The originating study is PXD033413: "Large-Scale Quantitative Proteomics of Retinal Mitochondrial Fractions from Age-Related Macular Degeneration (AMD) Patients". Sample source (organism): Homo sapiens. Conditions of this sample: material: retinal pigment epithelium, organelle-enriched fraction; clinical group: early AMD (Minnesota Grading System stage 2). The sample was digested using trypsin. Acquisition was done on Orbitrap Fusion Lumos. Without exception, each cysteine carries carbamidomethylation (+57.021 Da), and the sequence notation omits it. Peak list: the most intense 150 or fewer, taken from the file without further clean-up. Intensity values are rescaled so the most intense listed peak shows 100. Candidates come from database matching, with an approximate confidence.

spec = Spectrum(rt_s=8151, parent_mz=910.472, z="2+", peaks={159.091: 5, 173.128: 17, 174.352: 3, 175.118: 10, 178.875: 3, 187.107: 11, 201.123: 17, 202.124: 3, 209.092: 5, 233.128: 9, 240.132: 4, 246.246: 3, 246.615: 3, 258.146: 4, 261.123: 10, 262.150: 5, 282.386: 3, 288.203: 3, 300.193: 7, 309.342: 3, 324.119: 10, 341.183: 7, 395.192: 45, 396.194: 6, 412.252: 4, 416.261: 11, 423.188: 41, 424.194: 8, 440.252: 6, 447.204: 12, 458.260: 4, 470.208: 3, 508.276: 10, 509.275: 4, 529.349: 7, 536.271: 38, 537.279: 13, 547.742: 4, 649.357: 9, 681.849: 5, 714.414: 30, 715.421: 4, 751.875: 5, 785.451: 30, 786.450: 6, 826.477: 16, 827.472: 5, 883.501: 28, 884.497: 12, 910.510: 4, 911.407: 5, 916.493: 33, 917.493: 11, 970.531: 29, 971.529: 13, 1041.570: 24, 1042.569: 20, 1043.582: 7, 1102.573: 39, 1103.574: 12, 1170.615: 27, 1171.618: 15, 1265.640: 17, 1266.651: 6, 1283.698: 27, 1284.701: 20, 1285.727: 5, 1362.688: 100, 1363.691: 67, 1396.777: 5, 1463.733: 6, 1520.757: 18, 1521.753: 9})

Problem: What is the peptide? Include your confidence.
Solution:
1. SLVGTPYWMAPELISR (99%)

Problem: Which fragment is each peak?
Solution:
159.091,Imm-W
173.128,a2+
175.118,y1+
201.123,b2+
202.124,b2+ M+1
233.128,internal PY-CO
240.132,internal VGT-H2O
258.146,internal VGT
261.123,internal PY
262.150,y2+
300.193,b3+
440.252,b5-H2O+
447.204,internal PYW
458.260,b5+
681.849,y11++
714.414,y6+
715.421,y6+ M+1
751.875,y13-H2O++
785.451,y7+
786.450,y7+ M+1
916.493,y8+
917.493,y8+ M+1
1102.573,y9+
1103.574,y9+ M+1
1265.640,y10+
1266.651,y10+ M+1
1362.688,y11+
1363.691,y11+ M+1
1463.733,y12+
1520.757,y13+
1521.753,y13+ M+1

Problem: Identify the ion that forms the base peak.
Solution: The peak at m/z 1362.688 belongs to y11+, i.e. the last 11 residues (PYWMAPELISR), charge 1+.

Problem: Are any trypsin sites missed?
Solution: Missed sites: 0.

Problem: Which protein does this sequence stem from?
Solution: Serine/threonine-protein kinase PAK 4 (PAK4, O96013), residues 474 to 489.